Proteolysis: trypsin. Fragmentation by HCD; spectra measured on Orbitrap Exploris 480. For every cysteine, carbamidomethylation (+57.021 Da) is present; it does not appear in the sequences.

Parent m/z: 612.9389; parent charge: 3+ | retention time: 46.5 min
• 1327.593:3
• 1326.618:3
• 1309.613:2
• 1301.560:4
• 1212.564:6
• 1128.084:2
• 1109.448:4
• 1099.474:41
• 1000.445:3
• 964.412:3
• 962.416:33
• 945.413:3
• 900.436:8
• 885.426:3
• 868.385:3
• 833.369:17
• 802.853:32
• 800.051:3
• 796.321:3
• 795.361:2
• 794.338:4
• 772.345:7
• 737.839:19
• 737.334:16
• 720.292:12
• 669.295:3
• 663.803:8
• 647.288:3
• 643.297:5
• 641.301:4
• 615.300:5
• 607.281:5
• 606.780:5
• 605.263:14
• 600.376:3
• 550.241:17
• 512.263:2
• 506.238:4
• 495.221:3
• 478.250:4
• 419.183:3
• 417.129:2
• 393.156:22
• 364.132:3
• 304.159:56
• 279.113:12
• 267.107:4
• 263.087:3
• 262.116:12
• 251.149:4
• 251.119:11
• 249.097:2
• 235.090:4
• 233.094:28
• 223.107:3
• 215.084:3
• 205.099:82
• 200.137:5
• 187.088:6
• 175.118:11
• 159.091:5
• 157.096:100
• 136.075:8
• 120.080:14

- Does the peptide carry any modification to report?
  No modification to report.

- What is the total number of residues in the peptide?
  14 residues.

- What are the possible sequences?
  #1 TMMFNIHELDWDER, 99%

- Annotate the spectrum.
  y1	175.118
y2	304.159
y3	419.183
y4	605.263
y5	720.292
y6	833.369
y7	962.416
y8	1099.474
y8²⁺	550.241
y9	1212.564
y9²⁺	606.780
y10	1326.618
y10²⁺	663.803
y11²⁺	737.334
y12²⁺	802.853
y13²⁺	868.385
b2	233.094
b3	364.132
y12-NH3²⁺	794.338
b2-H2O	215.084
a2	205.099
int MM-CO	235.090
int HE-H2O	249.097
int MF-CO	251.119
int IH	251.149
int FN	262.116
int MM	263.087
int HE	267.107
int MF	279.113
int MFN	393.156
int MFNI	506.238
imm F	120.080
imm W	159.091
y9²⁺ iso1	607.281
y11²⁺ iso1	737.839

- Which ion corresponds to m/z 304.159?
  The ion at m/z 304.159 is y2, corresponding to the last 2 residues (ER), charge 1+.

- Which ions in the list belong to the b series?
  b2 and b3.

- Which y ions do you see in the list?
  y1, y2, y3, y4, y5, y6, y7, y8, y9, y10, y11, y12 and y13.